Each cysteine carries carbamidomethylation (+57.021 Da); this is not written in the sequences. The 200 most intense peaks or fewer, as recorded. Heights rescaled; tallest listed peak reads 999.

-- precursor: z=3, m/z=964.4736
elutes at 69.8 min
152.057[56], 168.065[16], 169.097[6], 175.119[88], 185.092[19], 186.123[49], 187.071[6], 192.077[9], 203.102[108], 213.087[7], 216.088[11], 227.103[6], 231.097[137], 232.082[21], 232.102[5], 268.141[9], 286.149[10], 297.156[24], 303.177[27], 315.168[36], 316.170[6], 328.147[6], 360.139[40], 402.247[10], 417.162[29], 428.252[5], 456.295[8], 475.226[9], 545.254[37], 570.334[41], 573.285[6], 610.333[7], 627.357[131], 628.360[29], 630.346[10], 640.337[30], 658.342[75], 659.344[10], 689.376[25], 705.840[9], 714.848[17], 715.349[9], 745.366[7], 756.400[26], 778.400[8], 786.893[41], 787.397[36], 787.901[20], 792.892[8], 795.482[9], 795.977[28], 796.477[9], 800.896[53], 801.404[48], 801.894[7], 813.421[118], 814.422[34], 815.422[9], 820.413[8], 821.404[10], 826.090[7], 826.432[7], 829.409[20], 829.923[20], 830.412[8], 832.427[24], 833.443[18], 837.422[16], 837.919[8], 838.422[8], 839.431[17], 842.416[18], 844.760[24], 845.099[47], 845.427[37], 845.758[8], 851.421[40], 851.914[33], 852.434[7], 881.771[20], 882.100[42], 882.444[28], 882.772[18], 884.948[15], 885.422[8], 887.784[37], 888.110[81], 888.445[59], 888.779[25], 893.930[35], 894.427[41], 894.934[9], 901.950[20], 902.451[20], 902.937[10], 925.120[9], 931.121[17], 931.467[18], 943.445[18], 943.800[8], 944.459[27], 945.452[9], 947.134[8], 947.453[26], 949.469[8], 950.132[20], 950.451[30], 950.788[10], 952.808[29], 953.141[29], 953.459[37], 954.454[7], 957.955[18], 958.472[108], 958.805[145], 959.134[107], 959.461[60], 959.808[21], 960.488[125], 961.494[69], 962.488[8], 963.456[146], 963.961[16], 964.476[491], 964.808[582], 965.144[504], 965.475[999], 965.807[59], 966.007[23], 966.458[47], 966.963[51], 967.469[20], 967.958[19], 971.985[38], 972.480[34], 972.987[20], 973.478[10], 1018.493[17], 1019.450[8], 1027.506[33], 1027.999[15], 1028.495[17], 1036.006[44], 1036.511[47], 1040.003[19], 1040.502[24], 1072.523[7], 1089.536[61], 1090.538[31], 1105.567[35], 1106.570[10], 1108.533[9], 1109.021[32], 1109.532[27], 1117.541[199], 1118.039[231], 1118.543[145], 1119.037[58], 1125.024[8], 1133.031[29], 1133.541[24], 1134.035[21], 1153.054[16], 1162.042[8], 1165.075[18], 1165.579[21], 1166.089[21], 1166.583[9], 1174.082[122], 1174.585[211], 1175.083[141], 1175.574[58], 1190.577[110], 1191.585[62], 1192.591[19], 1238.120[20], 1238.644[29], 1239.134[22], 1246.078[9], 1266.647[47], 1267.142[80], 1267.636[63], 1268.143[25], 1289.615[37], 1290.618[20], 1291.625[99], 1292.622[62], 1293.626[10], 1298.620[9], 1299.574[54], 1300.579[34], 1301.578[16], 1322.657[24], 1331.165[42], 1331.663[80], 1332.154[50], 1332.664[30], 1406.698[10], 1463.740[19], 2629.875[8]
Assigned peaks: 175.119 = y(1), 303.177 = y(2), 402.247 = y(3), 570.334 = y(5), 627.357 = y(6), 756.400 = y(7), 813.421 = y(8), 960.488 = y(9), 1089.536 = y(10), 1190.577 = y(11), 1291.625 = y(12), 714.848 = y(13) 2+, 893.930 = y(17) 2+, 971.985 = y(18) 2+, 1036.006 = y(19) 2+, 1117.541 = y(20) 2+, 1174.082 = y(21) 2+, 1238.120 = y(22) 2+, 1266.647 = y(23) 2+, 844.760 = y(23) 3+, 1331.165 = y(24) 2+, 231.097 = b(2), 360.139 = b(3), 417.162 = b(4), 545.254 = b(5), 658.342 = b(6), 821.404 = b(7), 949.469 = b(8), 1105.567 = b(9), 1406.698 = b(12), 1463.740 = b(13), 800.896 = b(14) 2+, 851.421 = b(15) 2+, 901.950 = b(16) 2+, 966.458 = b(17) 2+, 1040.003 = b(18) 2+, 1133.031 = b(20) 2+, 286.149 = y(2)-NH3, 610.333 = y(6)-NH3, 705.840 = y(13)-H2O 2+, 885.422 = y(17)-NH3 2+, 1027.506 = y(19)-NH3 2+, 1108.533 = y(20)-H2O 2+, 1109.021 = y(20)-NH3 2+, 1165.075 = y(21)-H2O 2+, 1322.657 = y(24)-NH3 2+, 213.087 = b(2)-H2O, 640.337 = b(6)-H2O, 1331.663 = b(11)-H2O, 842.416 = b(15)-H2O 2+, 957.955 = b(17)-NH3 2+, 203.102 = a(2), 630.346 = a(6), 958.472 = prec-H2O 3+, 964.476 = prec 3+, 169.097 = internal PA, 186.123 = internal GK, 187.071 = internal EG, 297.156 = internal EGK-H2O, 315.168 = internal EGK, 428.252 = internal EGKI, 232.102 = b(2) isotope, 316.170 = internal EGK isotope, 628.360 = y(6) isotope, 659.344 = b(6) isotope, 715.349 = y(13) 2+ isotope, 801.404 = b(14) 2+ isotope, 814.422 = y(8) isotope, 815.422 = y(8) 2nd isotope, 845.099 = y(23) 3+ isotope, 845.427 = y(23) 3+ 2nd isotope, 845.758 = y(23) 3+ 3rd isotope, 894.427 = y(17) 2+ isotope, 894.934 = y(17) 2+ 2nd isotope, 902.451 = b(16) 2+ isotope, 958.805 = prec-H2O 3+ isotope, 959.134 = prec-H2O 3+ 2nd isotope, 959.461 = prec-H2O 3+ 3rd isotope, 961.494 = y(9) isotope, 964.808 = prec 3+ isotope, 965.144 = prec 3+ 2nd isotope, 965.475 = prec 3+ 3rd isotope, 966.963 = b(17) 2+ isotope, 967.469 = b(17) 2+ 2nd isotope, 972.480 = y(18) 2+ isotope, 972.987 = y(18) 2+ 2nd isotope, 1027.999 = y(19)-NH3 2+ isotope, 1028.495 = y(19)-NH3 2+ 2nd isotope, 1036.511 = y(19) 2+ isotope, 1040.502 = b(18) 2+ isotope, 1090.538 = y(10) isotope, 1106.570 = b(9) isotope, 1109.532 = y(20)-NH3 2+ isotope, 1118.039 = y(20) 2+ isotope, 1118.543 = y(20) 2+ 2nd isotope, 1119.037 = y(20) 2+ 3rd isotope, 1133.541 = b(20) 2+ isotope, 1134.035 = b(20) 2+ 2nd isotope, 1165.579 = y(21)-H2O 2+ isotope, 1166.089 = y(21)-H2O 2+ 2nd isotope, 1166.583 = y(21)-H2O 2+ 3rd isotope, 1174.585 = y(21) 2+ isotope, 1175.083 = y(21) 2+ 2nd isotope, 1191.585 = y(11) isotope, 1192.591 = y(11) 2nd isotope, 1267.142 = y(23) 2+ isotope, 1267.636 = y(23) 2+ 2nd isotope, 1268.143 = y(23) 2+ 3rd isotope, 1292.622 = y(12) isotope, 1293.626 = y(12) 2nd isotope, 1332.664 = b(11)-H2O isotope
Best candidate: TEEGKIYQRPFGGHTTEFGEGPAVQR 99%
Modifications: none
Chemical formula: C127H191N37O41
Calculated monoisotopic mass: 2890.3998 Da
Matched intensity: 80%
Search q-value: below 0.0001
Species: Ruegeria pomeroyi
Stretches of unproven order: T1-E2, P10-G12, P22-A23

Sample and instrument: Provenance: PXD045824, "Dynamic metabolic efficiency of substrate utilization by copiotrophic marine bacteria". Species in the dataset: Alteromonas macleodii and Ruegeria pomeroyi DSS-3. Sample details: strain: DSS-3; material: cells; medium: glucose + acetate. Peptides were produced with trypsin as the protease. Measurements were performed with Orbitrap Fusion as the instrument.